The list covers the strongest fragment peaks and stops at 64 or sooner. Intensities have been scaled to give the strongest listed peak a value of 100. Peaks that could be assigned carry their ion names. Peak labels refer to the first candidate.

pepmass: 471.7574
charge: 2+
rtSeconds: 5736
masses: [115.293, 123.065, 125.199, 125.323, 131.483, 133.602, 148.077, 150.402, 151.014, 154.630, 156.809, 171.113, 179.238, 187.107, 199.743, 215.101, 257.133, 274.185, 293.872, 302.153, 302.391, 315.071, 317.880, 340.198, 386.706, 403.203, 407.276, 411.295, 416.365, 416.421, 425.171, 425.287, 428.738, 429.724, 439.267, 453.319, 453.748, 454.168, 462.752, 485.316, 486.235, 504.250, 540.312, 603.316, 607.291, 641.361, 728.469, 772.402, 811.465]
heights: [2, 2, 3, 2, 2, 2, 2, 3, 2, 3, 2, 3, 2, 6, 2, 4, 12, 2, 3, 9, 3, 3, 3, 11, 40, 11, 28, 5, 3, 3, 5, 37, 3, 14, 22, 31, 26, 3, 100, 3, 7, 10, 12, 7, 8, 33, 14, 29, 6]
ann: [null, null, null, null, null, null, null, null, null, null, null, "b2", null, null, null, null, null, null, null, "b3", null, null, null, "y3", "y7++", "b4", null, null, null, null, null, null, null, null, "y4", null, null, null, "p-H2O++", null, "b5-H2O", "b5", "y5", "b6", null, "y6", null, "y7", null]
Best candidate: GLMTTVHAI
How sure: high, 99%
PTMs: none | Theoretical neutral mass: 941.5004 Da | Error: -0.2 ppm | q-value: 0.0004

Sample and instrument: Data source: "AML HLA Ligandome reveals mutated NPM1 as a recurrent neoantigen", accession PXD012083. Sample from Homo sapiens. Digestion protocol: none (no protease). The fragments were produced by CID.